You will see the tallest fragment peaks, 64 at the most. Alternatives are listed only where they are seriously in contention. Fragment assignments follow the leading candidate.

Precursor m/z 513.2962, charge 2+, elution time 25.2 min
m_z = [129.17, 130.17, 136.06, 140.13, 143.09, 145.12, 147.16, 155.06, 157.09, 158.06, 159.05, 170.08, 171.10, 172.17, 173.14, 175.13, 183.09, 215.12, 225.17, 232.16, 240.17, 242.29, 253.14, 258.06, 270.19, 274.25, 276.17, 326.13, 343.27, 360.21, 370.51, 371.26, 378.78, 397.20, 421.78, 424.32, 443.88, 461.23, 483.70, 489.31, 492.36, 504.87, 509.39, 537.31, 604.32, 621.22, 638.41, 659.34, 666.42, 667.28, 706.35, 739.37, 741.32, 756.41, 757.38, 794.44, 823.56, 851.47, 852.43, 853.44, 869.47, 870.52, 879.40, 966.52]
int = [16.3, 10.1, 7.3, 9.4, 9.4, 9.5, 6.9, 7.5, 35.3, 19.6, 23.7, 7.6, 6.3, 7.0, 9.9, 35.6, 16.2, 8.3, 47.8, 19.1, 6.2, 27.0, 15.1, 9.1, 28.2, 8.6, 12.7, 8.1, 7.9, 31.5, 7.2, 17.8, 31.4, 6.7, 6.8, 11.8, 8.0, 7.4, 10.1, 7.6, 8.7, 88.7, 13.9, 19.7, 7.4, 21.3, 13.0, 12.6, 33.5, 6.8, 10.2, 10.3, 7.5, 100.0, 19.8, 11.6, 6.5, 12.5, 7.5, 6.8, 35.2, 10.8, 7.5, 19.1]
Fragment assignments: 175.13: y1, 232.16: y2, 360.21: y3, 489.31: y4, 659.34: y6, 756.41: y7, 378.78: y7^2, 869.47: y8, 270.19: b2, 424.32: b4, 537.31: b5, 666.42: b6, 794.44: b7, 851.47: b8, 157.09: y1-H2O, 215.12: y2-NH3, 343.27: y3-NH3, 739.37: y7-NH3, 253.14: b2-NH3, 129.17: a1, 242.29: a2, 509.39: a5, 638.41: a6, 823.56: a8, 667.28: b6 13C, 757.38: y7 13C, 870.52: y8 13C
Peptide: RIPGIEQGR [0.99]
Molecular formula: C43H76N16O13
Calculated mass: 1024.5778 Da
Precursor mass error: +0.1 ppm
Explained intensity: 54%
Species: Mycolicibacterium smegmatis
Neutral mass: 1024.578 Da

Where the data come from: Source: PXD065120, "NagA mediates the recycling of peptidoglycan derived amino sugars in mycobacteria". The sample comes from Mycolicibacterium smegmatis. Experimental condition: material: whole cells; medium: Middlebrook 7H9; time: mid-exponential phase (OD600 0.8); genotype: nagA deletion mutant. Protein digestion was performed with trypsin. Data were collected on Orbitrap Fusion. The fragment scans are low resolution (about ±0.5 m/z).